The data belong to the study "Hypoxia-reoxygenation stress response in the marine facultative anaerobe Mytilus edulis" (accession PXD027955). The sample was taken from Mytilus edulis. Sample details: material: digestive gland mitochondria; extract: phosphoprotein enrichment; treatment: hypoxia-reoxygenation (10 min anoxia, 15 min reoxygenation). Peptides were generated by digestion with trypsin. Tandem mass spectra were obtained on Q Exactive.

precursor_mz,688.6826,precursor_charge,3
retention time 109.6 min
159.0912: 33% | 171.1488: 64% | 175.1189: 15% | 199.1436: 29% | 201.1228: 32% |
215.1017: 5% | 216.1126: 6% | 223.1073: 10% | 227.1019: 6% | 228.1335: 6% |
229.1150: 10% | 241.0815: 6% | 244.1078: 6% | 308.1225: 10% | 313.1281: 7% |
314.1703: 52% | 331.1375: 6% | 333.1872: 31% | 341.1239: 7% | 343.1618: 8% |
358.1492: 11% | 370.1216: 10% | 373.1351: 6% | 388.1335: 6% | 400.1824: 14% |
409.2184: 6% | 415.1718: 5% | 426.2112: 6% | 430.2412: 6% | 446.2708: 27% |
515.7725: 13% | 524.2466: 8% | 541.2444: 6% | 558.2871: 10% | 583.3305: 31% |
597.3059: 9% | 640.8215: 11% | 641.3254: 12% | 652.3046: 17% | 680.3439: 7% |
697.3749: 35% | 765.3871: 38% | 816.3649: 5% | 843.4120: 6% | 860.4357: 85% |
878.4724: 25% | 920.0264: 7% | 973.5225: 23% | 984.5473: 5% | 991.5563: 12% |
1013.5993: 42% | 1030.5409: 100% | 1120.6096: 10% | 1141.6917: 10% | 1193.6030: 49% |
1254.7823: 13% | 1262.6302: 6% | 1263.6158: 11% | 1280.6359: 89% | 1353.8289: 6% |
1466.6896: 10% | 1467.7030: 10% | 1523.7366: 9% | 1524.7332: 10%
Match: VVDLNGWSYGIYNHISAR
Match probability: 0.99
Modified residues: none
Molecular formula: C94H138N26O27
Explained intensity: 74%
Cleavages seen: 13 of 17
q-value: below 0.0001
Matched peaks:
immonium W: 159.09
a2: 171.15
y1: 175.12
b2: 199.14
internal IS: 201.12
internal VD: 215.10
internal GW-CO: 216.11
internal LN: 228.13
internal GW: 244.11
internal SYG: 308.12
internal GWS-H2O: 313.13
b3: 314.17
internal GWS: 331.14
y3: 333.19
internal DLN: 343.16
internal NGW: 358.15
internal DLNG: 400.18
internal HISA: 409.22
internal YNH: 415.17
y4: 446.27
y9(2+): 515.77
y5: 583.33
y10(2+): 597.31
y11(2+): 640.82
y11(2+) isotope: 641.33
y6-NH3: 680.34
y6: 697.37
y7-NH3: 843.41
y7: 860.44
y8: 973.52
y9: 1030.54
y10: 1193.60
y11-H2O: 1262.63
y11-NH3: 1263.62
y11: 1280.64
y13: 1523.74
y13 isotope: 1524.73